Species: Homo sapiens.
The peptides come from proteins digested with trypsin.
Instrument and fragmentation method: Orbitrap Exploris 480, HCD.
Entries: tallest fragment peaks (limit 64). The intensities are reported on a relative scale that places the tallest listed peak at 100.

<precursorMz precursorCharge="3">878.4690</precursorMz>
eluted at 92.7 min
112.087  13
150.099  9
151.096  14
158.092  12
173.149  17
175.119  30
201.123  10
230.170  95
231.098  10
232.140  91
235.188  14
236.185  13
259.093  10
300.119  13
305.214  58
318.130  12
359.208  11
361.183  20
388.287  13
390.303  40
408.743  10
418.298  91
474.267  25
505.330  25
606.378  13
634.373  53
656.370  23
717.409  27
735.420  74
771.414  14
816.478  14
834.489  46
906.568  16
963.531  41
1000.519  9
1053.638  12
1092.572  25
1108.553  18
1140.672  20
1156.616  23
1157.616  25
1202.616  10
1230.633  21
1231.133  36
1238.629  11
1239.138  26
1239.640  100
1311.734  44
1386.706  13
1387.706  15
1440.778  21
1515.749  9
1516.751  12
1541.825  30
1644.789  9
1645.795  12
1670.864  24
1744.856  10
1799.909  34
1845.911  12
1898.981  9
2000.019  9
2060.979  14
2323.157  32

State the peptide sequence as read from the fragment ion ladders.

In neutral form, the 3+ precursor at m/z 878.4690 has a mass of 2632.385 Da.

Beginning at water plus a proton (19.018), read the y ions from the C-terminus:
y1 175.119: +156.101 = R
y2 232.140: +57.021 = G
y3 361.183: +129.043 = E
y4 474.267: +113.084 = L/I
y5 906.568: +432.301 = K(+304.21)
y6 1053.638: +147.070 = F
y7 1140.672: +87.034 = S
y9 1311.734: +171.062 = possibly G + N
y10 1440.778: +129.044 = E
y11 1541.825: +101.047 = T
y12 1670.864: +129.039 = E
y13 1799.909: +129.045 = E
y14 1898.981: +99.072 = V
y15 2000.019: +101.038 = T
Step from the last y ion to MH+: 633.37 = a gap, not read here

Beginning at a proton (1.007), read the b ions from the N-terminus:
b1 418.298: +417.291 = L/I with the terminal +304.21
b2 505.330: +87.032 = S
b3 634.373: +129.043 = E
b4 735.420: +101.047 = T
b5 834.489: +99.069 = V
b6 963.531: +129.042 = E
b7 1092.572: +129.041 = E

What the steps support is (tmtpro)-LSETVEETE<171.062>SFK(tmtpro)LEGR; they leave the rest open. Each L may be isoleucine.

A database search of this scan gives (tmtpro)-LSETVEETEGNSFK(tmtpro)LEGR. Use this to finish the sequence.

Gap 171.062 -> GN (171.064)
Peptide mass: 2632.384 Da (calculated).

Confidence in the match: 0.99
Assigned peaks: 112.09 imm(R-NH3), 158.09 y1-NH3, 175.12 y1, 201.12 internal-TV, 231.10 internal-ET, 232.14 y2, 259.09 internal-EE, 300.12 internal-SET-H2O, 305.21 tag ion, 318.13 internal-SET, 361.18 y3, 390.30 a1, 418.30 b1, 474.27 y4, 505.33 b2, 606.38 a3, 634.37 b3, 656.37 y9²⁺, 717.41 b4-H2O, 735.42 b4, 771.41 y11²⁺, 816.48 b5-H2O, 834.49 b5, 906.57 y5, 963.53 b6, 1000.52 y15²⁺, 1053.64 y6, 1092.57 b7, 1108.55 y17²⁺, 1140.67 y7, 1311.73 y9, 1440.78 y10, 1541.83 y11, 1670.86 y12, 1799.91 y13, 1898.98 y14, 2000.02 y15